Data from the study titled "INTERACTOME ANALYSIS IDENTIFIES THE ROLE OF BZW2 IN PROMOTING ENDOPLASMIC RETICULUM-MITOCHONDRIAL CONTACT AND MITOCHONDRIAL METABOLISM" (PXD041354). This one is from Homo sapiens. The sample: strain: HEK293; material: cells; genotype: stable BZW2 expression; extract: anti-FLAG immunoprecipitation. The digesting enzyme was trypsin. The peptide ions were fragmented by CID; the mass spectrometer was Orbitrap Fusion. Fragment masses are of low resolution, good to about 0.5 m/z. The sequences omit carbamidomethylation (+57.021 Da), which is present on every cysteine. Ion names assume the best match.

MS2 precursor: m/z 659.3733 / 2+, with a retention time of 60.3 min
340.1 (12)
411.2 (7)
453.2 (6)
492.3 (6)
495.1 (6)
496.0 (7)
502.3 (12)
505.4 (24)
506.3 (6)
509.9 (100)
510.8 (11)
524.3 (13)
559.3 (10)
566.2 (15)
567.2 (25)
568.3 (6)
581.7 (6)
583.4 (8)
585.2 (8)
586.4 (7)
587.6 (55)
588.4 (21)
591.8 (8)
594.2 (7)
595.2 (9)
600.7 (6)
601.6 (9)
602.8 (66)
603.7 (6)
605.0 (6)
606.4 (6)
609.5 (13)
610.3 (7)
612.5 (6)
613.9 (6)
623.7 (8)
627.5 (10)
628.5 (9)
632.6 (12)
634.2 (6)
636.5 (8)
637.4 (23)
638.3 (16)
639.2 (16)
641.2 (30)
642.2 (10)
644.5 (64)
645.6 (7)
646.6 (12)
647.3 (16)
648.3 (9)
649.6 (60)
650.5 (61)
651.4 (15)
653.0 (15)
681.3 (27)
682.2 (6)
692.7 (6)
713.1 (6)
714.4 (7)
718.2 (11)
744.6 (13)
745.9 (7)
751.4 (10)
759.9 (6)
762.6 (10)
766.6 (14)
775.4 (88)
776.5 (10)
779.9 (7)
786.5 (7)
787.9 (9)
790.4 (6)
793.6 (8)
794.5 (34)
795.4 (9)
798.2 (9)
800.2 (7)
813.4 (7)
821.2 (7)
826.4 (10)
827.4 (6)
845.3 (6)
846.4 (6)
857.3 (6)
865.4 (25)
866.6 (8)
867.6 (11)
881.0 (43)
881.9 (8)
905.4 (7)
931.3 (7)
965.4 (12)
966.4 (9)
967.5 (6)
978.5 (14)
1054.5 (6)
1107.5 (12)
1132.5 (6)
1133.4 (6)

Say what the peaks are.
567.2 y5; 681.3 y6; 794.5 y7; 865.4 y8; 978.5 y9; 1107.5 y10; 602.8 y11++; 340.1 b3; 524.3 b5; 637.4 b6; 751.4 b7; 650.5 parent-H2O++; 568.3 y5 isotope; 682.2 y6 isotope; 795.4 y7 isotope

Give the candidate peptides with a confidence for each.
IPELAINPLGDR(+10) - secure

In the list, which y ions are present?
y5, y6, y7, y8, y9, y10 and y11.

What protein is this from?
Calcineurin B homologous protein 1 (CHP1, Q99653), residues 54 to 65.

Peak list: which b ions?
b3, b5, b6 and b7.